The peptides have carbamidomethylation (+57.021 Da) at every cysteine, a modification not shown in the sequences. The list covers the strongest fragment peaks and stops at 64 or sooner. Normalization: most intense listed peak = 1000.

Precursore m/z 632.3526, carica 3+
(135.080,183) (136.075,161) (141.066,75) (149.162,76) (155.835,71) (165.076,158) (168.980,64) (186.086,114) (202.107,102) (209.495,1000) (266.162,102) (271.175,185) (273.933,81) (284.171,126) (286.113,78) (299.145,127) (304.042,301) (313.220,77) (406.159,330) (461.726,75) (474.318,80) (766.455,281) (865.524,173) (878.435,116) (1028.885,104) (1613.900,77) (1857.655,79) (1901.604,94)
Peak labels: 186.086 = b3; 266.162 = y2-H2O; 284.171 = y2; 766.455 = y7; 865.524 = y8
Peptide call: AGGLLEQTM[+15.9949]LVNGVVLHK
Confidence in the match: 0.60
Runners-up: none of these (prob. 0.40)
Measured neutral mass: 1894.036 Da

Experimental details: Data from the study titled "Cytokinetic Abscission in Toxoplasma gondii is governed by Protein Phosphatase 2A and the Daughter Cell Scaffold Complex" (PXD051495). In terms of species, the sample is from Toxoplasma gondii. Enzyme used for proteolysis: trypsin. Measurements were performed with Q Exactive HF as the instrument.